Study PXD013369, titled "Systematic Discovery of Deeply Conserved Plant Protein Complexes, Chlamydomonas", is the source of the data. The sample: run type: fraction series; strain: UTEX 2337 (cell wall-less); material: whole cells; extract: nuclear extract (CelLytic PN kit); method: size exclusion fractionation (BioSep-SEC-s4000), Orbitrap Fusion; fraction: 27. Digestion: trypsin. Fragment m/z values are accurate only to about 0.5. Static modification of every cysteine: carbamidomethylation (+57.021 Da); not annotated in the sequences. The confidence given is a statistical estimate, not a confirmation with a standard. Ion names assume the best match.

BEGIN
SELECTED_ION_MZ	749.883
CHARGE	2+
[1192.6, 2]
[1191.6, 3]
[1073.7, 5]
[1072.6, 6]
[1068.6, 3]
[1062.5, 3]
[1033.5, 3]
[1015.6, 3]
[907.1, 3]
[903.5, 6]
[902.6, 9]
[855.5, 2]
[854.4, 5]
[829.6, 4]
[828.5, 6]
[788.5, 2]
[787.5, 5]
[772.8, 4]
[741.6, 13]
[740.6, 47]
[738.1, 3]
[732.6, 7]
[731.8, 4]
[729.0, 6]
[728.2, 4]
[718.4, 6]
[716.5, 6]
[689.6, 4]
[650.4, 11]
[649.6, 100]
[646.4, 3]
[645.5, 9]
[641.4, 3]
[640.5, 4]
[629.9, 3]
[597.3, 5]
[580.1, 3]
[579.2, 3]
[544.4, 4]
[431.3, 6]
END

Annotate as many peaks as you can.
m/z 431.3: y3+ +QQR
m/z 544.4: y4+ +L
m/z 645.5: y5+ +T
m/z 716.5: y6+ +A
m/z 787.5: y7+ +A
m/z 902.6: y8+ +D
m/z 1015.6: y9+ +L
m/z 1072.6: y10+ +G
m/z 649.6: y12++ +PQ
m/z 597.3: b6+
m/z 854.4: b9+ +DAA
m/z 1068.6: b11+ +TL
m/z 740.6: precursor-H2O++
m/z 646.4: y5+ isotope
m/z 788.5: y7+ isotope
m/z 855.5: b9+ isotope
m/z 903.5: y8+ isotope
m/z 1073.7: y10+ isotope

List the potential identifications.
SNPQGLDAATLQQR - 0.99

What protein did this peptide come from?
Suppressor of forked domain-containing protein (CHLRE_12g506050v5, A0A2K3D2X4), residues 281 to 294.

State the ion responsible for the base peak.
At m/z 649.6 the ion is y12++, which denotes the last 12 residues (PQGLDAATLQQR), charge 2+.